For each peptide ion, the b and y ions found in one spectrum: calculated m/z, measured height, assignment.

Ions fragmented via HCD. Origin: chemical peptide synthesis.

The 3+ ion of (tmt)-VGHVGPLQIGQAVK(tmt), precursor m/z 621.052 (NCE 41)
m/z 262.16 (I=30) b3++
m/z 311.70 (I=10) b4++
m/z 329.24 (I=9) b1+
m/z 340.21 (I=66) b5++
m/z 376.28 (I=67) y1+
m/z 386.26 (I=25) b2+
m/z 388.73 (I=26) b6++
m/z 445.28 (I=33) b7++
m/z 475.34 (I=38) y2+
m/z 509.31 (I=41) b8++
m/z 523.32 (I=100) b3+
m/z 543.35 (I=5) y8++
m/z 546.38 (I=39) y3+
m/z 565.85 (I=2) b9++
m/z 622.39 (I=42) b4+
m/z 674.44 (I=12) y4+
m/z 679.41 (I=48) b5+
m/z 731.46 (I=53) y5+
m/z 776.46 (I=1) b6+
m/z 844.55 (I=15) y6+
m/z 889.55 (I=9) b7+
m/z 972.60 (I=4) y7+
m/z 1017.60 (I=5) b8+

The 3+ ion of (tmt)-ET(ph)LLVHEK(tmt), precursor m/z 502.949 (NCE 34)
m/z 321.69 (I=100) y3++
m/z 359.21 (I=3) b1+
m/z 371.23 (I=17) y4++
m/z 376.28 (I=37) y1+
m/z 427.77 (I=3) y5++
m/z 484.31 (I=6) y6++
m/z 501.76 (I=4) b6++
m/z 505.32 (I=76) y2+
m/z 540.23 (I=6) b2+
m/z 642.38 (I=43) y3+
m/z 653.31 (I=8) b3+
m/z 741.45 (I=6) y4+
m/z 766.39 (I=19) b4+
m/z 865.46 (I=11) b5+